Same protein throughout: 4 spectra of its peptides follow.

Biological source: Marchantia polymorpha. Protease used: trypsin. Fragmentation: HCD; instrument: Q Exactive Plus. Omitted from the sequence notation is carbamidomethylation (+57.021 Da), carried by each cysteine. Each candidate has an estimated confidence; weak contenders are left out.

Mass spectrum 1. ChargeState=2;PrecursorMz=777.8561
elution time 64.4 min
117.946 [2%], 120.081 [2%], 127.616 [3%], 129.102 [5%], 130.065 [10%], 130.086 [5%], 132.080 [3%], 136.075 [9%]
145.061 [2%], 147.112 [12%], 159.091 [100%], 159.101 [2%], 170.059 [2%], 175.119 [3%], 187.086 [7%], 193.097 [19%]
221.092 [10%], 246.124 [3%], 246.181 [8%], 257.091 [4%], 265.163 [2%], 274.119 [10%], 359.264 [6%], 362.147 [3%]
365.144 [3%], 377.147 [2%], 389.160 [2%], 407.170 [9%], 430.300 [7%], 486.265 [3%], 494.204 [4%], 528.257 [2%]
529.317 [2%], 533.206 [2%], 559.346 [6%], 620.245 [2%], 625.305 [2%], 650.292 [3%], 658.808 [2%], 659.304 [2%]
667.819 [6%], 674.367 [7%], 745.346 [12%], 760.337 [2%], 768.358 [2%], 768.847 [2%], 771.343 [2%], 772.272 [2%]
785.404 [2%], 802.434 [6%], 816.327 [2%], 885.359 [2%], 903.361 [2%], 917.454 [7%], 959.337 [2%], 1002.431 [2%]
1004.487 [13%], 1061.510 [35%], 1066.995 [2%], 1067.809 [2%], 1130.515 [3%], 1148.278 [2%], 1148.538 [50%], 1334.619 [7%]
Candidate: GYWSGSDQDEALVK
Chance of being right: 99%
Next best: none
Fragment assignments:
117.946 [2%] "unknown", 120.081 [2%] "unknown", 127.616 [3%] "unknown", 129.102 [5%] "y1-H2O+", 130.065 [10%] "unknown", 130.086 [5%] "y1-NH3+", 132.080 [3%] "unknown", 136.075 [9%] "Imm-Y"
145.061 [2%] "internal SG", 147.112 [12%] "y1+", 159.091 [100%] "Imm-W", 159.101 [2%] "unknown", 170.059 [2%] "unknown", 175.119 [3%] "unknown", 187.086 [7%] "unknown", 193.097 [19%] "a2+"
221.092 [10%] "b2+", 246.124 [3%] "internal WS-CO", 246.181 [8%] "y2+", 257.091 [4%] "unknown", 265.163 [2%] "unknown", 274.119 [10%] "internal WS", 359.264 [6%] "y3+", 362.147 [3%] "unknown"
365.144 [3%] "unknown", 377.147 [2%] "unknown", 389.160 [2%] "b3-H2O+", 407.170 [9%] "b3+", 430.300 [7%] "y4+", 486.265 [3%] "unknown", 494.204 [4%] "b4+", 528.257 [2%] "unknown"
529.317 [2%] "unknown", 533.206 [2%] "unknown", 559.346 [6%] "y5+", 620.245 [2%] "b6-H2O+", 625.305 [2%] "unknown", 650.292 [3%] "unknown", 658.808 [2%] "y12-H2O++", 659.304 [2%] "y12-NH3++"
667.819 [6%] "y12++", 674.367 [7%] "y6+", 745.346 [12%] "unknown", 760.337 [2%] "unknown", 768.358 [2%] "unknown", 768.847 [2%] "parent-H2O++", 771.343 [2%] "unknown", 772.272 [2%] "unknown"
785.404 [2%] "y7-NH3+", 802.434 [6%] "y7+", 816.327 [2%] "unknown", 885.359 [2%] "unknown", 903.361 [2%] "unknown", 917.454 [7%] "y8+", 959.337 [2%] "unknown", 1002.431 [2%] "unknown"
1004.487 [13%] "y9+", 1061.510 [35%] "y10+", 1066.995 [2%] "unknown", 1067.809 [2%] "unknown", 1130.515 [3%] "unknown", 1148.278 [2%] "unknown", 1148.538 [50%] "y11+", 1334.619 [7%] "y12+"

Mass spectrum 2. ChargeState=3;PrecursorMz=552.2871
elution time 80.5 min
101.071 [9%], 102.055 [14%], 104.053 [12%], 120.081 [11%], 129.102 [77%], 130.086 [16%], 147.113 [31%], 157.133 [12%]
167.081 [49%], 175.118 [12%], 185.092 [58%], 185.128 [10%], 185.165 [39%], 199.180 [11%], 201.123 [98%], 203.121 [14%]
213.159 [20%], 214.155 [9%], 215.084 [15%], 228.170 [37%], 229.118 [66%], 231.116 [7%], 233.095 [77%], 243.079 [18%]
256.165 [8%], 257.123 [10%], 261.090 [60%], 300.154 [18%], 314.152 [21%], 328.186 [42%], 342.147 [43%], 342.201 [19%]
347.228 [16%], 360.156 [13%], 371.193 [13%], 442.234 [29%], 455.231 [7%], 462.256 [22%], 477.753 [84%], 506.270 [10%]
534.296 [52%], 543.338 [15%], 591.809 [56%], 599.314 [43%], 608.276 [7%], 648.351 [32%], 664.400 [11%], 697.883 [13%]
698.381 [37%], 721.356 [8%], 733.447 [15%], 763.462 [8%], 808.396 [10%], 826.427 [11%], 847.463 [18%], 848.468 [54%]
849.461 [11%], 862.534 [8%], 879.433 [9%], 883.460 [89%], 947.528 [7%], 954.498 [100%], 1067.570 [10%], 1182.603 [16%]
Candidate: EMVLDIAGQVHDSLK
Chance of being right: 99%
Next best: none
Fragment assignments:
101.071 [9%] "Imm-Q", 102.055 [14%] "a1+", 104.053 [12%] "Imm-M", 120.081 [11%] "unknown", 129.102 [77%] "y1-H2O+", 130.086 [16%] "y1-NH3+", 147.113 [31%] "y1+", 157.133 [12%] "internal IA-CO"
167.081 [49%] "unknown", 175.118 [12%] "unknown", 185.092 [58%] "unknown", 185.128 [10%] "internal IA", 185.165 [39%] "internal VL-CO", 199.180 [11%] "unknown", 201.123 [98%] "internal SL", 203.121 [14%] "internal MV-CO"
213.159 [20%] "internal VL", 214.155 [9%] "unknown", 215.084 [15%] "unknown", 228.170 [37%] "unknown", 229.118 [66%] "internal LD", 231.116 [7%] "internal MV", 233.095 [77%] "a2+", 243.079 [18%] "b2-H2O+"
256.165 [8%] "unknown", 257.123 [10%] "internal AGQ", 261.090 [60%] "b2+", 300.154 [18%] "internal DIA", 314.152 [21%] "unknown", 328.186 [42%] "internal VLD", 342.147 [43%] "b3-H2O+", 342.201 [19%] "internal LDI"
347.228 [16%] "y3+", 360.156 [13%] "b3+", 371.193 [13%] "unknown", 442.234 [29%] "y8++", 455.231 [7%] "b4-H2O+", 462.256 [22%] "y4+", 477.753 [84%] "y9++", 506.270 [10%] "unknown"
534.296 [52%] "y10++", 543.338 [15%] "unknown", 591.809 [56%] "y11++", 599.314 [43%] "y5+", 608.276 [7%] "unknown", 648.351 [32%] "y12++", 664.400 [11%] "unknown", 697.883 [13%] "y13++"
698.381 [37%] "y6+", 721.356 [8%] "unknown", 733.447 [15%] "unknown", 763.462 [8%] "unknown", 808.396 [10%] "unknown", 826.427 [11%] "unknown", 847.463 [18%] "unknown", 848.468 [54%] "unknown"
849.461 [11%] "unknown", 862.534 [8%] "unknown", 879.433 [9%] "unknown", 883.460 [89%] "y8+", 947.528 [7%] "unknown", 954.498 [100%] "y9+", 1067.570 [10%] "unknown", 1182.603 [16%] "y11+"

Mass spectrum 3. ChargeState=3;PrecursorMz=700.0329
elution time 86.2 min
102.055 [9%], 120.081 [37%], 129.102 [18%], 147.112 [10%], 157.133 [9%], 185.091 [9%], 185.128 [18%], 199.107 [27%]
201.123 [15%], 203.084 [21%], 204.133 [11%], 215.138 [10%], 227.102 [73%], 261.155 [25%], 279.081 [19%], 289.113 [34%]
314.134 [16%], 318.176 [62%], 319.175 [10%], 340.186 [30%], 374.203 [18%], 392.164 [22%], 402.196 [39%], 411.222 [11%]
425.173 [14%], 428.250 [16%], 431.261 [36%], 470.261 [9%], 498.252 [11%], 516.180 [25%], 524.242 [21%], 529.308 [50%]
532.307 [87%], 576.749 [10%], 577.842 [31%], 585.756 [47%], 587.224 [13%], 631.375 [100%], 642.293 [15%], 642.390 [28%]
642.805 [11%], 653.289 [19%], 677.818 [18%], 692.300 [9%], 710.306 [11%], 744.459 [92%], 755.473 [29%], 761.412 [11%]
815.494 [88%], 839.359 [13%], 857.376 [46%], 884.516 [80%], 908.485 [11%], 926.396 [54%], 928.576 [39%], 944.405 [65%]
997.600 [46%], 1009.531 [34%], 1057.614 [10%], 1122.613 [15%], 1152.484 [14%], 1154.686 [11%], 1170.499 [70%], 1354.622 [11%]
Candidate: EASHVEGFSPELALVTIGGGK
Chance of being right: 99%
Next best: none
Fragment assignments:
102.055 [9%] "a1+", 120.081 [37%] "Imm-F", 129.102 [18%] "y1-H2O+", 147.112 [10%] "y1+", 157.133 [9%] "internal LA-CO", 185.091 [9%] "internal SP", 185.128 [18%] "internal LA", 199.107 [27%] "internal PE-CO"
201.123 [15%] "internal VT", 203.084 [21%] "unknown", 204.133 [11%] "y2+", 215.138 [10%] "internal TI", 227.102 [73%] "internal PE", 261.155 [25%] "y3+", 279.081 [19%] "unknown", 289.113 [34%] "unknown"
314.134 [16%] "internal SPE", 318.176 [62%] "y4+", 319.175 [10%] "unknown", 340.186 [30%] "internal PEL", 374.203 [18%] "unknown", 392.164 [22%] "unknown", 402.196 [39%] "unknown", 411.222 [11%] "internal PELA"
425.173 [14%] "b4+", 428.250 [16%] "unknown", 431.261 [36%] "y5+", 470.261 [9%] "unknown", 498.252 [11%] "unknown", 516.180 [25%] "unknown", 524.242 [21%] "b5+", 529.308 [50%] "y11++"
532.307 [87%] "y6+", 576.749 [10%] "b11-H2O++", 577.842 [31%] "y12++", 585.756 [47%] "b11++", 587.224 [13%] "unknown", 631.375 [100%] "y7+", 642.293 [15%] "b12++", 642.390 [28%] "unknown"
642.805 [11%] "unknown", 653.289 [19%] "b6+", 677.818 [18%] "b13++", 692.300 [9%] "b7-H2O+", 710.306 [11%] "b7+", 744.459 [92%] "y8+", 755.473 [29%] "unknown", 761.412 [11%] "unknown"
815.494 [88%] "y9+", 839.359 [13%] "b8-H2O+", 857.376 [46%] "b8+", 884.516 [80%] "unknown", 908.485 [11%] "unknown", 926.396 [54%] "b9-H2O+", 928.576 [39%] "y10+", 944.405 [65%] "b9+"
997.600 [46%] "unknown", 1009.531 [34%] "unknown", 1057.614 [10%] "y11+", 1122.613 [15%] "unknown", 1152.484 [14%] "b11-H2O+", 1154.686 [11%] "y12+", 1170.499 [70%] "b11+", 1354.622 [11%] "b13+"
Probable co-eluting peptide: M(ox)MLTFSVFPSPK/2 at m/z 700.85, with b2+ 279.081, b3+ 392.164, y4+ 428.250, y7+ 761.412, y8+ 908.485, y9+ 1009.531, y10+ 1122.613

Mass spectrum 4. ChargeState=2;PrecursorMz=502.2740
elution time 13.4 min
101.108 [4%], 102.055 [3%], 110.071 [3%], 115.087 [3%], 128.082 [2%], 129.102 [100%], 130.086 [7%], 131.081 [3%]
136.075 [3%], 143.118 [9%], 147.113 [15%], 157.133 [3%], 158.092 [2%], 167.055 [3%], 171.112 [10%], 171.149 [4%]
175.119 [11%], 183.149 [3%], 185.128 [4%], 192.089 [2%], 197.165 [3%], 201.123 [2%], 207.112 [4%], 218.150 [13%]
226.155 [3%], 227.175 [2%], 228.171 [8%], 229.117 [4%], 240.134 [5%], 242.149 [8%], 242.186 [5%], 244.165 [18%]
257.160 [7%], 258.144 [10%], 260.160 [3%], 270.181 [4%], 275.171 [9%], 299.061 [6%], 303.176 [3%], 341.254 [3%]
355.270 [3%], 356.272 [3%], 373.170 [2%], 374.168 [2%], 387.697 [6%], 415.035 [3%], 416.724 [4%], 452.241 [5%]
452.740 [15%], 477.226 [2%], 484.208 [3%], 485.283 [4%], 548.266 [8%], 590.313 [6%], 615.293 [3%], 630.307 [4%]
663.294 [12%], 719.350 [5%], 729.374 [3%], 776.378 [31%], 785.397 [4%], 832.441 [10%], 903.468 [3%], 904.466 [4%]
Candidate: VKLDASDQK
Chance of being right: 99%
Next best: none
Fragment assignments:
101.108 [4%] "Imm-K", 102.055 [3%] "unknown", 110.071 [3%] "unknown", 115.087 [3%] "unknown", 128.082 [2%] "unknown", 129.102 [100%] "y1-H2O+", 130.086 [7%] "y1-NH3+", 131.081 [3%] "unknown"
136.075 [3%] "unknown", 143.118 [9%] "unknown", 147.113 [15%] "y1+", 157.133 [3%] "unknown", 158.092 [2%] "unknown", 167.055 [3%] "unknown", 171.112 [10%] "unknown", 171.149 [4%] "unknown"
175.119 [11%] "unknown", 183.149 [3%] "unknown", 185.128 [4%] "unknown", 192.089 [2%] "unknown", 197.165 [3%] "unknown", 201.123 [2%] "unknown", 207.112 [4%] "unknown", 218.150 [13%] "unknown"
226.155 [3%] "unknown", 227.175 [2%] "unknown", 228.171 [8%] "b2+", 229.117 [4%] "unknown", 240.134 [5%] "unknown", 242.149 [8%] "unknown", 242.186 [5%] "unknown", 244.165 [18%] "unknown"
257.160 [7%] "y2-H2O+", 258.144 [10%] "y2-NH3+", 260.160 [3%] "unknown", 270.181 [4%] "unknown", 275.171 [9%] "y2+", 299.061 [6%] "unknown", 303.176 [3%] "unknown", 341.254 [3%] "b3+"
355.270 [3%] "unknown", 356.272 [3%] "unknown", 373.170 [2%] "y3-NH3+", 374.168 [2%] "unknown", 387.697 [6%] "unknown", 415.035 [3%] "unknown", 416.724 [4%] "unknown", 452.241 [5%] "unknown"
452.740 [15%] "y8++", 477.226 [2%] "y4+", 484.208 [3%] "unknown", 485.283 [4%] "unknown", 548.266 [8%] "y5+", 590.313 [6%] "unknown", 615.293 [3%] "unknown", 630.307 [4%] "unknown"
663.294 [12%] "y6+", 719.350 [5%] "unknown", 729.374 [3%] "b7+", 776.378 [31%] "y7+", 785.397 [4%] "unknown", 832.441 [10%] "unknown", 903.468 [3%] "unknown", 904.466 [4%] "y8+"

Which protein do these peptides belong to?
proline--tRNA ligase (AXG93_2145s1010, A0A176W001).

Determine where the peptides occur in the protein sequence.
EASHVEGFSPELALVTIGGGK (168-188), EMVLDIAGQVHDSLK (391-405), VKLDASDQK (411-419), GYWSGSDQDEALVK (519-532).

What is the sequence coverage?
In residues: 59 of 570, or 10%.